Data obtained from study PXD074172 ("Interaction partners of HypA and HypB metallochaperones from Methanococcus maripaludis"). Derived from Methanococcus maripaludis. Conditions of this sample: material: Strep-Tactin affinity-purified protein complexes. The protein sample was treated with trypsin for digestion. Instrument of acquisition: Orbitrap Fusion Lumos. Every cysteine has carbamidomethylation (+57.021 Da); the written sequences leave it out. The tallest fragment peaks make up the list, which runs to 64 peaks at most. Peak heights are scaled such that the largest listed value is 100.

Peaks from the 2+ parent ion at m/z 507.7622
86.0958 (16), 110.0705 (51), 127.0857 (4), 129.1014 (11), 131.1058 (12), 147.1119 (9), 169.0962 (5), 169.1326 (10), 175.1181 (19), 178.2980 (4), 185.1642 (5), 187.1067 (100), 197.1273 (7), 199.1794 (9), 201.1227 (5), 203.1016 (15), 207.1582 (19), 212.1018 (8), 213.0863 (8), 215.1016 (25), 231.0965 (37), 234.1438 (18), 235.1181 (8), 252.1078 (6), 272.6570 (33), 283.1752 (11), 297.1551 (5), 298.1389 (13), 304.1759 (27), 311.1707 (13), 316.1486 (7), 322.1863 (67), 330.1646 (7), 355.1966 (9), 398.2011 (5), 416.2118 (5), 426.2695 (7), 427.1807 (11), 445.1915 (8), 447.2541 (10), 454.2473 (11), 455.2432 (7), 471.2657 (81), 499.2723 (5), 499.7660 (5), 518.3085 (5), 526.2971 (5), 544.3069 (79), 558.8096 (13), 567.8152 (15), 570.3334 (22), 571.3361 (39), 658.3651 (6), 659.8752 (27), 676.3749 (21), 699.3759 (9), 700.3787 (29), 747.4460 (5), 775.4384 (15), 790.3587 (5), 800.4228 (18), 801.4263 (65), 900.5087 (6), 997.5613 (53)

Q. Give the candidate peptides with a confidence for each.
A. DVTEVPAQR, 99%

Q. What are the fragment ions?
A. y1 175.1181, a2 187.1067, b2 215.1016, internal-PAQ 297.1551, b3-H2O 298.1389, b3 316.1486, internal-VTE 330.1646, b4-H2O 427.1807, b4 445.1915, y4 471.2657, y5 570.3334, y6 699.3759, y7 800.4228